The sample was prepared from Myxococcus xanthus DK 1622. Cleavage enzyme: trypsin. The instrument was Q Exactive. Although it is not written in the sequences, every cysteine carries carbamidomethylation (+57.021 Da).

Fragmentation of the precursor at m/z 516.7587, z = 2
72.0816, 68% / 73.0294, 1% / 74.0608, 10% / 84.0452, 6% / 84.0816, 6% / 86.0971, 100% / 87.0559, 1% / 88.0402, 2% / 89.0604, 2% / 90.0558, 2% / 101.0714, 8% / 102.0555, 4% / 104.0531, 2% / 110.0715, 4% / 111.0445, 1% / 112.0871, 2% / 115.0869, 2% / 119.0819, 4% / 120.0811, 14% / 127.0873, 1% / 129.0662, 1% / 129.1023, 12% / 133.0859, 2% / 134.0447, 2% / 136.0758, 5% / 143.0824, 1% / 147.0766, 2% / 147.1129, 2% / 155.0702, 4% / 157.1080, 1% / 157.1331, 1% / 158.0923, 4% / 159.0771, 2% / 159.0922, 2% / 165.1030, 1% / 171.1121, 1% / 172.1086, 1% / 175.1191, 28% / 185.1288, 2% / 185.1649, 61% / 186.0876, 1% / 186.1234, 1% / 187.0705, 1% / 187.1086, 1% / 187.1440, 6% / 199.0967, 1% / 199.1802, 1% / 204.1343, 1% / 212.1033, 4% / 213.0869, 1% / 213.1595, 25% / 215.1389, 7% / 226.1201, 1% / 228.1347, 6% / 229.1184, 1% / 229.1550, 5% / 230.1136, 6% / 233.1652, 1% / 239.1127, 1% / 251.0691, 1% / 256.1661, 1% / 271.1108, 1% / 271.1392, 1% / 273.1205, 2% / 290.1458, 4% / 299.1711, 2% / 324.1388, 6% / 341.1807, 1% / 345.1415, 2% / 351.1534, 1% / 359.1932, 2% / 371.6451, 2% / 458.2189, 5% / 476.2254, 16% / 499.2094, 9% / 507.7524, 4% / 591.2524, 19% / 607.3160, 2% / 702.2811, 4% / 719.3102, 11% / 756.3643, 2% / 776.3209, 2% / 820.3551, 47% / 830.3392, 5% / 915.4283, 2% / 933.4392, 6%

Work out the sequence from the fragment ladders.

With a charge of 2+, the precursor at m/z 516.7587 amounts to 1031.503 Da as a neutral molecule.

y ladder as read from the C-terminus, with water plus a proton (19.018) as the base:
y1 175.1191: +156.1013 = R
y2 290.1458: +115.0267 = D
y3 476.2254: +186.0796 = W
y4 591.2524: +115.0270 = D
y5 719.3102: +128.0578 = Q
y6 820.3551: +101.0449 = T
y7 933.4392: +113.0841 = L/I
Last y ion to MH+: 99.07 = V

VLTQDWDR is the matched peptide, and its calculated mass is 1031.504 Da. The ladders do not distinguish L from I.

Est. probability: 0.99
Peaks accounted for:
86.10 → imm. L/I
72.08 → imm. V
185.16 → a2
820.36 → y6
175.12 → y1
213.16 → b2
591.25 → y4
476.23 → y3
719.31 → y5
74.06 → imm. T
101.07 → imm. Q
215.14 → internal-LT
933.44 → y7
84.05 → imm. Q-NH3
230.11 → internal-TQ
187.14 → internal-LT-CO
458.22 → y3-H2O
212.10 → internal-TQ-H2O
507.75 → prec-H2O^2
702.28 → y5-NH3
290.15 → y2
158.09 → y1-NH3
273.12 → y2-NH3
88.04 → imm. D
159.09 → imm. W
112.09 → imm. R-NH3
345.14 → internal-TQD
915.43 → y7-H2O
157.11 → y1-H2O
351.15 → y5-H2O^2